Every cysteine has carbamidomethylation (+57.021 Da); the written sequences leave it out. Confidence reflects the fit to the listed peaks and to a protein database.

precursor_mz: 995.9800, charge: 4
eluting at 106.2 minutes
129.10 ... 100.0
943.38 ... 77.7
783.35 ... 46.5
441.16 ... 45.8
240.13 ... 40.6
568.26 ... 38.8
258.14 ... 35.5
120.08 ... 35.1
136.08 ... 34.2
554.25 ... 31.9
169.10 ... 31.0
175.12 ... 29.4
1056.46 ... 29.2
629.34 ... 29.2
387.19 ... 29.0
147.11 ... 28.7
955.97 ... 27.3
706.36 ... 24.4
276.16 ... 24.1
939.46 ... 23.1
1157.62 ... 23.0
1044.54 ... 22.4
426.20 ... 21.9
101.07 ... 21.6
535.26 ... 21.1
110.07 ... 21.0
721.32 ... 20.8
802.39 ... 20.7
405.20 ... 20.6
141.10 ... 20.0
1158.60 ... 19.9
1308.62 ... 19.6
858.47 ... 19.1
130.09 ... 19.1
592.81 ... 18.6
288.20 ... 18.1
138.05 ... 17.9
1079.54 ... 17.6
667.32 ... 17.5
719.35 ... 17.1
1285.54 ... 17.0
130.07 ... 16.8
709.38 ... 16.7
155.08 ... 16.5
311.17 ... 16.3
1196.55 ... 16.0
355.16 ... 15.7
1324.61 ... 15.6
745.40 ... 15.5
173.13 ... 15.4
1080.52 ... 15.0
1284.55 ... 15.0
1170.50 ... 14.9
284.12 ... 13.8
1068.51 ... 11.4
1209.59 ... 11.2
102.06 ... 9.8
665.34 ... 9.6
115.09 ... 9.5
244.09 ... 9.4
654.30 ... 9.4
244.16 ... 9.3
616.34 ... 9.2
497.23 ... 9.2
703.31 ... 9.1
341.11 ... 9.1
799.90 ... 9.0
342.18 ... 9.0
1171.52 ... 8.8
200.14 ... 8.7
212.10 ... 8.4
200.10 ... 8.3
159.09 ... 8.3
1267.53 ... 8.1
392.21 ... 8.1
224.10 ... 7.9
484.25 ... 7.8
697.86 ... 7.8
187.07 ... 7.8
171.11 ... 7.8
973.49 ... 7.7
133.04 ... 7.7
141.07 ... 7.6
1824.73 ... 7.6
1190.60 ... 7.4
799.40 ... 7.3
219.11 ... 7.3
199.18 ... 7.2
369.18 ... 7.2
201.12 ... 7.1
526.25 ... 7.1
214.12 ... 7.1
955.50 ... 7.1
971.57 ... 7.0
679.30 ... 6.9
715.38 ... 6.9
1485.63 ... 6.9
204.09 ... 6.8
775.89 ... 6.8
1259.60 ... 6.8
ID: ADPAAASHPLLLN(+0.98)GDATVAQKNPGSVAENNLCSQYEEK
Est. probability: 0.80
Measured neutral mass: 3979.891 Da
Assignments: 147.11 -> y1, 276.16 -> y2, 405.20 -> y3, 568.26 -> y4, 783.35 -> y6, 943.38 -> y7, 1056.46 -> y8, 1170.50 -> y9, 1284.55 -> y10, 1209.59 -> y34^3+, 187.07 -> b2, 284.12 -> b3, 355.16 -> b4, 426.20 -> b5, 497.23 -> b6, 721.32 -> b8, 1044.54 -> b11, 1157.62 -> b12, 665.34 -> b14^2+, 129.10 -> y1-H2O, 130.09 -> y1-NH3, 258.14 -> y2-H2O, 387.19 -> y3-H2O, 1267.53 -> y10-NH3, 703.31 -> b8-H2O, 799.90 -> b17-H2O^2+, 1190.60 -> b25-H2O^2+, 214.12 -> internal-AAA, 240.13 -> internal-PAA, 244.09 -> internal-GDA, 311.17 -> internal-PAAA, 342.18 -> internal-NNL, 535.26 -> internal-PAAASH, 101.07 -> imm Q, 102.06 -> imm E, 110.07 -> imm H, 133.04 -> imm C(cam), 136.08 -> imm Y

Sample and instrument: Sample source (organism): Homo sapiens. Digestion protease: trypsin. The technique used to fragment the peptides was HCD.